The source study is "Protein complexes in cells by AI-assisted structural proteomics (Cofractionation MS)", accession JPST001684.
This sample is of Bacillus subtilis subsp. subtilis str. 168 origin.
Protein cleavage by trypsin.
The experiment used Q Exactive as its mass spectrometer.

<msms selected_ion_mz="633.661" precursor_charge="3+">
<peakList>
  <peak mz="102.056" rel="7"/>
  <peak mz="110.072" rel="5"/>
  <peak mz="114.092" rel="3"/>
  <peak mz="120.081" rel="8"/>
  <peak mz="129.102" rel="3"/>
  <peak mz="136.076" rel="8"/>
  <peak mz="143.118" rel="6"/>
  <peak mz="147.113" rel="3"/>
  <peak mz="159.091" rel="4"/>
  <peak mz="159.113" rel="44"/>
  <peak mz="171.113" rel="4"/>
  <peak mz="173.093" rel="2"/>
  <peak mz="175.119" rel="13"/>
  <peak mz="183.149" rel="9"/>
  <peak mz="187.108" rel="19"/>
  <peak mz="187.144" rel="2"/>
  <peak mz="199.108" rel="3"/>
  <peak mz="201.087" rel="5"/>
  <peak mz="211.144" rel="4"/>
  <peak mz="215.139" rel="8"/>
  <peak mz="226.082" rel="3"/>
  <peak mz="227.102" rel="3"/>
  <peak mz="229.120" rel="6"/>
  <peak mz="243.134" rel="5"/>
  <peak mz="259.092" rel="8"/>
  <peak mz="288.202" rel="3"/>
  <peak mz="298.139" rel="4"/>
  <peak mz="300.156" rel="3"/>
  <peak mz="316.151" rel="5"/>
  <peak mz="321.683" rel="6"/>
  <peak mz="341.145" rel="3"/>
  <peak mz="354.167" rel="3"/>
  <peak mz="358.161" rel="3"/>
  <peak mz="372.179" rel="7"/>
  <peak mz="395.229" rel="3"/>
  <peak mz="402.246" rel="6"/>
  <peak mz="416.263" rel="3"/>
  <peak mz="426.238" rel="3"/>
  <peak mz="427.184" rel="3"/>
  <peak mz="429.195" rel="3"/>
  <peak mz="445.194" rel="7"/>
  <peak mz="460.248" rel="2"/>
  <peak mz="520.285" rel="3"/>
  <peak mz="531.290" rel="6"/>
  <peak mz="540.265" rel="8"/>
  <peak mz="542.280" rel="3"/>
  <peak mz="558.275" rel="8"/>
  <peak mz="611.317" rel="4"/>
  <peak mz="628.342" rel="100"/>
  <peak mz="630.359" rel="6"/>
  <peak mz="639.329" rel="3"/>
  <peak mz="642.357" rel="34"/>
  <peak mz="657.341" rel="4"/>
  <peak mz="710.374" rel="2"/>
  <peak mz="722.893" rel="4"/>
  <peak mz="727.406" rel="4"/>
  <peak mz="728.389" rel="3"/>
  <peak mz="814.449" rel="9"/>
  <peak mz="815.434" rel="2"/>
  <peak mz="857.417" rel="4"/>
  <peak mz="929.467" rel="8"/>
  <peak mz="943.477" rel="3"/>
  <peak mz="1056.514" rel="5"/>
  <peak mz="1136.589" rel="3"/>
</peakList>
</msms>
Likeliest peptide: unidentified